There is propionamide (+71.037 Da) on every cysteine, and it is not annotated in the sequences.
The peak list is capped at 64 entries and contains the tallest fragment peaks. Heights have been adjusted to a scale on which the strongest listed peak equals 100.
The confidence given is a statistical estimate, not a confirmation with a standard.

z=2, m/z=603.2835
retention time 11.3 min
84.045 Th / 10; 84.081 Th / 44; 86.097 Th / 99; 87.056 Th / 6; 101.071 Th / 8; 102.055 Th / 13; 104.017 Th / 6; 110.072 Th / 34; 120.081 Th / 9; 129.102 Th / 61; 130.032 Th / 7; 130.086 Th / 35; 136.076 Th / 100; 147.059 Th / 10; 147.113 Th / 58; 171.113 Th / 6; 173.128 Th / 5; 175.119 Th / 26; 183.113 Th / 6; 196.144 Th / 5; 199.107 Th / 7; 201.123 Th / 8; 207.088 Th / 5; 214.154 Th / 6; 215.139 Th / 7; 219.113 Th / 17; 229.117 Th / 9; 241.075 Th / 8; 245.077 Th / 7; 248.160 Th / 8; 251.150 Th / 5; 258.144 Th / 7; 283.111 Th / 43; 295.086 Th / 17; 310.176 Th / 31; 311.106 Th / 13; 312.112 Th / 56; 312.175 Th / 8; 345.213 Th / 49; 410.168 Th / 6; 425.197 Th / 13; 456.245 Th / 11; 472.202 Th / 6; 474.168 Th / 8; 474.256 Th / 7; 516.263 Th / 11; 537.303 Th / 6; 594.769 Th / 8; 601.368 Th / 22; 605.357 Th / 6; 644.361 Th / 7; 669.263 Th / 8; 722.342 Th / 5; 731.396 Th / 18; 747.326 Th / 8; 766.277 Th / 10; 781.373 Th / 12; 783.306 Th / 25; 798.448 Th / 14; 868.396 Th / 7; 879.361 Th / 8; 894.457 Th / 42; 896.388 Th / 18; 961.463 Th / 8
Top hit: CHLEDNLYK
Confidence in the match: 0.99
Modified residues: only the fixed ones
Mass error: -1.8 ppm
Intensity explained: 65%
Bonds covered: 7 of 8
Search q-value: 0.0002
Assigned peaks: 84.045 is imm. E-H2O, 84.081 is imm. K-NH3, 86.097 is imm. L/I, 87.056 is imm. N, 102.055 is imm. E, 110.072 is imm. H, 129.102 is y1-H2O, 130.086 is y1-NH3, 136.076 is imm. Y, 147.059 is a1, 147.113 is y1, 245.077 is internal ED, 251.150 is internal HL, 310.176 is y2, 312.112 is b2, 425.197 is b3, 472.202 is internal LEDN, 516.263 is y8 2+, 537.303 is y4, 594.769 is precursor-NH3 2+, 669.263 is b5, 766.277 is b6-NH3, 781.373 is y6, 783.306 is b6, 868.396 is a7, 879.361 is b7-NH3, 894.457 is y7, 896.388 is b7

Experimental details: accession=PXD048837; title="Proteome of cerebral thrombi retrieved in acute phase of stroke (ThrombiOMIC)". In terms of species, the sample is from Homo sapiens. Sample details: material: cerebral thrombus; clinical group: acute ischemic stroke with large vessel occlusion; treatment: mechanical thrombectomy; extract: gel portion 130-40 kDa, in-gel tryptic digest. The digest was prepared with trypsin. The fragmentation method was HCD, and the measurements were made on Q Exactive.